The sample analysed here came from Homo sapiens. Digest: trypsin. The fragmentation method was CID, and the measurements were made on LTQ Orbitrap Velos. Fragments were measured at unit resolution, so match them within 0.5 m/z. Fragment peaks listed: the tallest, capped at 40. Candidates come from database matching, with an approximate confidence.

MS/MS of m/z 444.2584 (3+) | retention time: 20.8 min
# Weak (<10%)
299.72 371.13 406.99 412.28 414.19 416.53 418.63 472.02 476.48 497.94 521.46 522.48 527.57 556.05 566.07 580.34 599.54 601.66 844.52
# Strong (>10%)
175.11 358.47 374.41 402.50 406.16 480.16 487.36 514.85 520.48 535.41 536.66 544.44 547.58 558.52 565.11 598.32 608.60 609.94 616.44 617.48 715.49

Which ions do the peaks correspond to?
175.11 (a2); 358.47 (y6++ or b7++); 371.13 (b4-H2O or y10-H2O+++); 374.41 (y3); 406.16 (y11+++); 472.02 (y8++); 487.36 (y4); 527.57 (y9-H2O++); 556.05 (y10-H2O++); 565.11 (y10++); 598.32 (b6-H2O or y5-H2O); 608.60 (y11++); 616.44 (y5); 617.48 (y5 13C); 715.49 (y6 or b7); 844.52 (b8)

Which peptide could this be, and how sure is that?
  DSGEKVVEIVKK | 0.99

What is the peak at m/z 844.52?
The peak at m/z 844.52 is b8: the first 8 residues (DSGEKVVE), charge 1+.

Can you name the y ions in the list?
y3, y4, y5, y8, y10 and y11.

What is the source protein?
U4/U6.U5 tri-snRNP-associated protein 1 (SART1, O43290), residues 520 to 531.

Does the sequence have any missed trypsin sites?
The missed-cleavage count is 2, with no cut after K5 and K11.